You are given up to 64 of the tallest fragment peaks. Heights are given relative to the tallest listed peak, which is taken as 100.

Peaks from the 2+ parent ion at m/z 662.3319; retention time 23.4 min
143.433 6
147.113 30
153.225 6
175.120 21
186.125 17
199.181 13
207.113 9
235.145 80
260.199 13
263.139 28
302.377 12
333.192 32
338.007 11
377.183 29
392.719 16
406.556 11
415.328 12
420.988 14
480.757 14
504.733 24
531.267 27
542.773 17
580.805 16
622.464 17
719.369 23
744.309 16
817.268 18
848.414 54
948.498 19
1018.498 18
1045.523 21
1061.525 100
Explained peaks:
147.113 → y1
333.192 → y2
719.369 → y5
848.414 → y6
1061.525 → y8
531.267 → y8++
580.805 → y9++
263.139 → b2
377.183 → b3
235.145 → a2
First choice: YVNVEKEEWK 99%
Molecular formula: C61H90N14O19
Calculated mass: 1322.6507 Da
Precursor mass error: -1.1 ppm
Intensity explained: 56%
Backbone bonds with an ion: 7 of 9
Cleavage: one end was not made by the enzyme

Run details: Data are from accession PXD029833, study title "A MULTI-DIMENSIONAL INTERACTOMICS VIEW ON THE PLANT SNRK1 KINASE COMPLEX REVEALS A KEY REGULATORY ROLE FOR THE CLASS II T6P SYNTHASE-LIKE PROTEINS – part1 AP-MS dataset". Sample species: Arabidopsis thaliana. Enzyme: trypsin.